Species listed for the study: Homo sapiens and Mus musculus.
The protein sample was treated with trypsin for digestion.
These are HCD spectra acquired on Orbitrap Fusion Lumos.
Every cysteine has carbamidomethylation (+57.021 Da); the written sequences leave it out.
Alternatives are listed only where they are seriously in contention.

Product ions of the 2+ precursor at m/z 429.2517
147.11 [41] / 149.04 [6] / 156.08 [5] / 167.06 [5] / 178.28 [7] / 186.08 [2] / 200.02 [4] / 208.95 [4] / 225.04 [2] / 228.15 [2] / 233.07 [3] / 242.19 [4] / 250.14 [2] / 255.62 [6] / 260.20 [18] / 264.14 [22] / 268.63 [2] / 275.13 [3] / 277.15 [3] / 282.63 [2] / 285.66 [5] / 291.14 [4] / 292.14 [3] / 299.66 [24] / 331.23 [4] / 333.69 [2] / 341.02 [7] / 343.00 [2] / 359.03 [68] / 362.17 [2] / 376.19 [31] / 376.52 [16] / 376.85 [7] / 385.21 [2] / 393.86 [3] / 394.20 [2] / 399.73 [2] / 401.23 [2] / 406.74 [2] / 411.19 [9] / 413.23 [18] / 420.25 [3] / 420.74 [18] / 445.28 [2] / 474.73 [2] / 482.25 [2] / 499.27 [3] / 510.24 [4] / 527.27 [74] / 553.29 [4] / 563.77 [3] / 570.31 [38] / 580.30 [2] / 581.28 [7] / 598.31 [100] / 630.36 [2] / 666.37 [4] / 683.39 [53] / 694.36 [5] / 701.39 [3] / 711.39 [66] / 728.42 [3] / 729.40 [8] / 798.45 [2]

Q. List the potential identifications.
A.
* RAGQNALK	0.99

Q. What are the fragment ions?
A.
mz,ion
147.11,y1
260.20,y2
331.23,y3
445.28,y4
630.36,y6
701.39,y7
228.15,b2
413.23,b4
527.27,b5
264.14,b5++
598.31,b6
299.66,b6++
711.39,b7
242.19,y2-H2O
510.24,b5-NH3
255.62,b5-NH3++
580.30,b6-H2O
581.28,b6-NH3
291.14,b6-NH3++
694.36,b7-NH3
499.27,a5
570.31,a6
683.39,a7
420.25,prec-H2O++
420.74,prec-NH3++

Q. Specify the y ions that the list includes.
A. y1, y2, y3, y4, y6 and y7.

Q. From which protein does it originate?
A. Guanine nucleotide exchange protein SMCR8 (SMCR8, Q8TEV9, Homo sapiens), residues 705 to 712 (shared; other genes: 1).

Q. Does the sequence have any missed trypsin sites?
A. The sequence shows 1: after R1.